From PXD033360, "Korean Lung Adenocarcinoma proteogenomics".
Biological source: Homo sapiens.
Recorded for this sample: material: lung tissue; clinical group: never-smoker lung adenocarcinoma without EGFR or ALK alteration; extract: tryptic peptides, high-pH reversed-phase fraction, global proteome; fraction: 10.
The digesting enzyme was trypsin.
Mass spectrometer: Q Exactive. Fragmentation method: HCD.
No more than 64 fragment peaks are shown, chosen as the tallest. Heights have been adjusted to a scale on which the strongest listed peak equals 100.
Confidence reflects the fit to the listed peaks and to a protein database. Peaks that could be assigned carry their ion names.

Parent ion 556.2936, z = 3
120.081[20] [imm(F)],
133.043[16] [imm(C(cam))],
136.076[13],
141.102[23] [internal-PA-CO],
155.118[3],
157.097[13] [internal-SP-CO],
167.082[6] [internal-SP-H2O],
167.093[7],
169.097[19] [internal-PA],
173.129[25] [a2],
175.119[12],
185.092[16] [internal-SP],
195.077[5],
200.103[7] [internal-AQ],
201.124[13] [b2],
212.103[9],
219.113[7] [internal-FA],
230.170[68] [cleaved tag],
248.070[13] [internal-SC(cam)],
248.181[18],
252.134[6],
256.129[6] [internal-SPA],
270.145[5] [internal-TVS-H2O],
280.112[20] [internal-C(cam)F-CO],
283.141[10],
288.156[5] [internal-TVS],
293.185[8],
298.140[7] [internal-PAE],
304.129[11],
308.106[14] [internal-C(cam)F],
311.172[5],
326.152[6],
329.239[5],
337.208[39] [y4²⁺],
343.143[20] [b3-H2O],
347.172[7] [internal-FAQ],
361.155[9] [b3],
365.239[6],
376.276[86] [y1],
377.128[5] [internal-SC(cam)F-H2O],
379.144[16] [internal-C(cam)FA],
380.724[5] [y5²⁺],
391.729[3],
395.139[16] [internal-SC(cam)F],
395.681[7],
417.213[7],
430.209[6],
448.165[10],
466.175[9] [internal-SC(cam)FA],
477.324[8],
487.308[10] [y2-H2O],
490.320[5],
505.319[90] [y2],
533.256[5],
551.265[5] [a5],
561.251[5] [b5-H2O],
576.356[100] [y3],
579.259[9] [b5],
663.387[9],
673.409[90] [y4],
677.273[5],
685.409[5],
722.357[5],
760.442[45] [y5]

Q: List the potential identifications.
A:
1) LSC(cam)FAQTVSPAEK(tmt), near certain

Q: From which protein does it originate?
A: Fascin (FSCN1, Q16658), residues 119 to 131.

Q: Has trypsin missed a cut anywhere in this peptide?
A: Zero.